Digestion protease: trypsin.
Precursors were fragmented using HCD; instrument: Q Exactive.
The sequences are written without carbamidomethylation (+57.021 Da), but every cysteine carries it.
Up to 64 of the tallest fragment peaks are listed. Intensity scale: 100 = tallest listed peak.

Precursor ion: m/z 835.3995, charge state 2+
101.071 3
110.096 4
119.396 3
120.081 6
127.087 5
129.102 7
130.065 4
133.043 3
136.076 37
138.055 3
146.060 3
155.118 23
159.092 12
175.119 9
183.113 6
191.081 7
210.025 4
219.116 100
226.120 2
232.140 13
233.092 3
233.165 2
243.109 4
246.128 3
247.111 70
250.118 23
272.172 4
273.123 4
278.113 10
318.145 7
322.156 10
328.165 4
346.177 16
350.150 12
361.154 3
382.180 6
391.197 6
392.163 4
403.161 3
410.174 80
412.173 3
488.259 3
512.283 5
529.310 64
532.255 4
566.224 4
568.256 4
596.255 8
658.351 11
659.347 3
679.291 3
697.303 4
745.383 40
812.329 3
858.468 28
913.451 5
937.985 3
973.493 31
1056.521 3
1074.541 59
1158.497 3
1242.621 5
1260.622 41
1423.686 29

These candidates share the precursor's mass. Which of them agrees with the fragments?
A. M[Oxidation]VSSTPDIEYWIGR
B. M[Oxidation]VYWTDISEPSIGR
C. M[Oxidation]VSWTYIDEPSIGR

B, sequence M[Oxidation]VYWTDISEPSIGR.

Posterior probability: 0.99
Annotated peaks: imm Y (136.08), imm W (159.09), y1 (175.12), b2-CH4SO (183.11), a2 (219.12), y2 (232.14), b2 (247.11), YW-CO internal (322.16), b3-CH4SO (346.18), YW internal (350.15), a3 (382.18), b3-H2O (392.16), WTD internal (403.16), b3 (410.17), y5-NH3 (512.28), y5 (529.31), b4-CH4SO (532.26), YWTD internal (566.22), a4 (568.26), b4 (596.26), y6 (658.35), b5-H2O (679.29), b5 (697.30), y7 (745.38), b6 (812.33), y8 (858.47), y9 (973.49), y10 (1074.54), y11-H2O (1242.62), y11 (1260.62), y12 (1423.69)